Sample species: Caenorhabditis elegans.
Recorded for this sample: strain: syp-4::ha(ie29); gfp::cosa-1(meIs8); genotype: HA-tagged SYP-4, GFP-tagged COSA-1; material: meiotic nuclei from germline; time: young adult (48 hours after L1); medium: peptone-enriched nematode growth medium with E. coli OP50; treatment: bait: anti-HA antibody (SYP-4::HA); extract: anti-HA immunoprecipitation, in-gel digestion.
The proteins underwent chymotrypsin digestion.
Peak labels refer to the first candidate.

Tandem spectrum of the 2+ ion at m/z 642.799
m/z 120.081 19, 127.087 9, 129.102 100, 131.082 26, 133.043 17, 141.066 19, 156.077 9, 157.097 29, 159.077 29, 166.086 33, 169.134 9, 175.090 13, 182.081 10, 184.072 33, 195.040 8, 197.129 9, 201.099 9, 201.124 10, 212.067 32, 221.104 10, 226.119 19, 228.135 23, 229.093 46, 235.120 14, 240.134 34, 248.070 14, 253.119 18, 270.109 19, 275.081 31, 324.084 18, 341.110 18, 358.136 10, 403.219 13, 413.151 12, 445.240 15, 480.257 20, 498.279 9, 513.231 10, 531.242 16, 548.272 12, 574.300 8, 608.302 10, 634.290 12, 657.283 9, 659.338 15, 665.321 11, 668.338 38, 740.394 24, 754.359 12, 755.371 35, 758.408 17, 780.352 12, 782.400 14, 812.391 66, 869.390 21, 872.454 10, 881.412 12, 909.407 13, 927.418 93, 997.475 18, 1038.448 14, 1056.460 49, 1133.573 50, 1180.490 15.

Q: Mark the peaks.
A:
166.09 y1 +F
253.12 y2 +S
413.15 y3 +C[+57.0215]
754.36 y6 +KVN
869.39 y7 +D
997.48 y8 +K
159.08 b2 +GT
531.24 b5 +EKD
659.34 b6 +K
758.41 b7 +V
872.45 b8 +N
141.07 b2-H2O
270.11 b3-H2O
513.23 b5-H2O
740.39 b7-H2O
131.08 a2
634.29 parent-NH3²⁺
120.08 imm F
133.04 imm C(cam)

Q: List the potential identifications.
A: {"GTEKDKVNC[+57.0215]SF": "secure, 99%"}

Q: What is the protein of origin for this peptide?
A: Splicing factor U2AF 35 kDa subunit (uaf-2, Q9U2U0), residues 18 to 28.